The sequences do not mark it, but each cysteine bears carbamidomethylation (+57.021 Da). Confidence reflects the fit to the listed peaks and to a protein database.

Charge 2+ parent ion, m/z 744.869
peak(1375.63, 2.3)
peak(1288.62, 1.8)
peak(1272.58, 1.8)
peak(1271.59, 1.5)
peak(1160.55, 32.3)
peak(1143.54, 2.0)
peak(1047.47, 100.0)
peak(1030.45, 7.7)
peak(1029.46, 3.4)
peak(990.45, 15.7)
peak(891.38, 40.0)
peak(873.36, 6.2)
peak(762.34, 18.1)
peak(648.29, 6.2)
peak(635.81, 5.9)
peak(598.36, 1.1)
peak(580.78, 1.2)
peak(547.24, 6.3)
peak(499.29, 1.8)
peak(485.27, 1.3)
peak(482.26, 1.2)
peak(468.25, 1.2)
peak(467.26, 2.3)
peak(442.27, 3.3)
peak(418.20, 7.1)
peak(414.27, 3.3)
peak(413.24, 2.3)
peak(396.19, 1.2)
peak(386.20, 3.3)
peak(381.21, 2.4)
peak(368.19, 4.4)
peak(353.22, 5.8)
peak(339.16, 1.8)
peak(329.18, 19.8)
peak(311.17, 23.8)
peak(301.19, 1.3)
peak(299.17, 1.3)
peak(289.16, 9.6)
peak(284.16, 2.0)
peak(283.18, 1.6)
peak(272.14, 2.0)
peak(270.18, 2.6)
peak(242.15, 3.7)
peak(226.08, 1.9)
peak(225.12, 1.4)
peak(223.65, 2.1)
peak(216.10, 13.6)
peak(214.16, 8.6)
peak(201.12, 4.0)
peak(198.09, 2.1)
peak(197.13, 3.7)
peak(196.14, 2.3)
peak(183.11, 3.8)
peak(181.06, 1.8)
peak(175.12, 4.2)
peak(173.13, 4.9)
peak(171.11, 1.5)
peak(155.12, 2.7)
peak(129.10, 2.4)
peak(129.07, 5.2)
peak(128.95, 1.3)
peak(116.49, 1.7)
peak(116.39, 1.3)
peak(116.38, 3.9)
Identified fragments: 171.11 internal IG, 173.13 a(2), 175.12 y(1), 183.11 b(2)-18, 198.09 internal SQ-18, 201.12 b(2), 214.16 internal QI-28, 216.10 internal SQ, 242.15 internal QI, 270.18 internal IGV, 272.14 y(2)-17, 289.16 y(2), 299.17 internal QIG, 301.19 a(3), 311.17 b(3)-18, 329.18 b(3), 386.20 internal SQIG, 414.27 a(4), 418.20 y(3), 442.27 b(4), 482.26 b(5)-17, 499.29 b(5), 547.24 y(4), 580.78 y(10)^2+, 598.36 b(6), 635.81 y(11)-18^2+, 648.29 y(5), 762.34 y(6), 873.36 y(7)-18, 891.38 y(7), 990.45 y(8), 1029.46 y(9)-18, 1030.45 y(9)-17, 1047.47 y(9), 1160.55 y(10), 1271.59 y(11)-17, 1288.62 y(11)
Rank 1: LSQIGVENTEENR [99%]
PTMs: none; Chemical formula: C60H101N19O25; Calculated monoisotopic mass: 1487.7216 Da; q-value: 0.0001; Protein match: Fructose-bisphosphate aldolase C (ALDOC, P09972); Protein positions: 44-56; Order not fixed by the main ion series: L1-S2

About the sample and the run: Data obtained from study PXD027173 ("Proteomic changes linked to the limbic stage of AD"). The sample material stems from Homo sapiens. The sample: material: brain tissue, entorhinal cortex; clinical group: Alzheimer's disease (Braak stage III-IV); extract: NAS-d3 chemical acetylation, unenriched peptides (global proteome and acetylome). Peptides were generated by digestion with trypsin. Data were collected with HCD fragmentation on Q Exactive HF.